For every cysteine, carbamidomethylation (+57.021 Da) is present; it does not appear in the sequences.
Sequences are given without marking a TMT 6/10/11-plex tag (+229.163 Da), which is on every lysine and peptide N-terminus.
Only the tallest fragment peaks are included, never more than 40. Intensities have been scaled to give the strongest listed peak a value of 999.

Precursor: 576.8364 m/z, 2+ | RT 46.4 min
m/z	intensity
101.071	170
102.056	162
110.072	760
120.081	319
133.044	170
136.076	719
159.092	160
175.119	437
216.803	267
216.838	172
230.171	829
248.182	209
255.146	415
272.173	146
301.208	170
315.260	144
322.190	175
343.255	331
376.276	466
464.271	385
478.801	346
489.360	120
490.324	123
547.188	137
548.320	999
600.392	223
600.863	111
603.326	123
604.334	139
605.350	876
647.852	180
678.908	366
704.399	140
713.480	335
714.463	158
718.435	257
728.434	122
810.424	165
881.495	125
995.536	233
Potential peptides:
  IFN(deam)LYPR (confident, 99%)
Modified residues: deamidation on N3
Chemical formula: C53[13C]4H86N11[15N]O13
Precursor error: +3.5 ppm
Intensity explained: 50%
Cleavages seen: 6 of 6
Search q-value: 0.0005
Precursor neutral mass: 1151.658 Da
Order not shown by the fragments: none
Annotated peaks: 175.119 -> y1 | 272.173 -> y2 | 548.320 -> y4 | 810.424 -> y6 | 343.255 -> b1 | 490.324 -> b2 | 605.350 -> b3 | 718.435 -> b4 | 881.495 -> b5 | 255.146 -> y2-NH3 | 315.260 -> a1 | 120.081 -> imm F | 136.076 -> imm Y | 230.171 -> tag ion

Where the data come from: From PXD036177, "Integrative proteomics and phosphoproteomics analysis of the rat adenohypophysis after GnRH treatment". The origin of the sample is Rattus norvegicus. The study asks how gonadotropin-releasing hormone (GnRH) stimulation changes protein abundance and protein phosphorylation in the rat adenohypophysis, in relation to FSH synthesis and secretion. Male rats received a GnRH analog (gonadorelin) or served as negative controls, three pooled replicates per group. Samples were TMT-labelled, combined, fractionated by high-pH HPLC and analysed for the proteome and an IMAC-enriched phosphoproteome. Sample conditions: material: adenohypophysis; multiplexed conditions: negative control and GnRH (gonadorelin) treated. Protease used: trypsin. Which instrument and fragmentation? Q Exactive HF and HCD.